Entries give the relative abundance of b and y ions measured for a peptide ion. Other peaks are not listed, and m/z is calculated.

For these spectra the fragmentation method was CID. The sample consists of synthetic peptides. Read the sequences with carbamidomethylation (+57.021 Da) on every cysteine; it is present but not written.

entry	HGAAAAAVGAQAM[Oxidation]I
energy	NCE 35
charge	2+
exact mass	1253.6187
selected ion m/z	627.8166
195.088 (0.010) b2
279.137 (0.120) y2
325.174 (0.030) b8^2
337.162 (0.060) b4
350.174 (0.100) y3
353.685 (0.020) b9^2
408.199 (0.100) b5
453.233 (0.030) b11^2
478.233 (0.210) y4
479.236 (0.260) b6
488.752 (0.200) b12^2
549.270 (0.200) y5
550.273 (0.400) b7
562.269 (1.000) b13^2
606.292 (0.860) y6
649.342 (0.700) b8
705.360 (0.220) y7
706.363 (0.150) b9
776.397 (0.120) y8
777.400 (0.290) b10
847.434 (0.070) y9
905.459 (0.230) b11
918.471 (0.020) y10
976.496 (0.310) b12
1123.531 (0.070) b13

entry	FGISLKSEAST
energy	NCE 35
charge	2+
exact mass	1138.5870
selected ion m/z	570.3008
205.097 (0.095) b2
207.098 (0.111) y2
278.135 (0.016) y3
318.181 (0.175) b3
368.198 (0.079) y7^2
405.213 (0.143) b4
407.177 (0.032) y4
431.737 (0.016) b8^2
467.256 (0.111) b9^2
468.256 (0.175) y9^2
494.209 (0.127) y5
496.767 (0.254) y10^2
510.772 (0.810) b10^2
518.297 (0.286) b5
622.304 (0.492) y6
646.392 (0.127) b6
733.424 (0.063) b7
735.388 (0.381) y7
822.420 (1.000) y8
862.467 (0.206) b8
933.504 (0.762) b9
935.504 (0.159) y9
992.526 (0.063) y10
1020.536 (0.556) b10

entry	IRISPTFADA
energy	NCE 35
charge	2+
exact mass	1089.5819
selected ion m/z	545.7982
205.082 (0.090) y2
270.192 (0.030) b2
276.119 (0.040) y3
383.277 (0.020) b3
408.242 (0.100) b7^2
423.187 (0.050) y4
443.761 (0.150) b8^2
470.309 (0.120) b4
489.256 (0.030) y9^2
501.274 (1.000) b9^2
524.235 (0.040) y5
621.288 (0.070) y6
668.409 (0.110) b6
815.477 (0.140) b7
821.404 (0.020) y8
886.515 (0.230) b8
1001.541 (0.010) b9

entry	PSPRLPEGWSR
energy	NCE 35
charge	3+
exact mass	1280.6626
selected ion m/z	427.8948
185.092 (0.050) b2
389.216 (0.010) b7^2
505.252 (0.030) y4
549.296 (1.000) y9^2
551.330 (0.010) b5
554.283 (0.010) b10^2
592.812 (0.140) y10^2

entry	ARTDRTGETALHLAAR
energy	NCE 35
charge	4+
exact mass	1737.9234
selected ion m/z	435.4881
175.119 (0.060) y1
215.642 (0.010) y4^2
246.156 (0.030) y2
251.157 (0.030) y7^3
284.172 (0.250) y5^2
300.664 (0.040) b5^2
317.193 (0.400) y3
329.193 (0.010) b3
340.714 (0.030) y6^2
346.861 (0.020) y10^3
426.756 (0.130) y8^2
430.277 (0.340) y4
444.220 (0.090) b4
474.920 (0.070) b13^3
494.744 (0.050) b9^2
498.599 (0.060) b14^3
504.602 (0.060) y14^3
519.788 (0.020) y10^2
522.278 (0.040) b15^3
530.263 (0.410) b10^2
567.336 (0.100) y5
570.312 (0.020) y11^2
586.805 (1.000) b11^2
655.334 (0.180) b12^2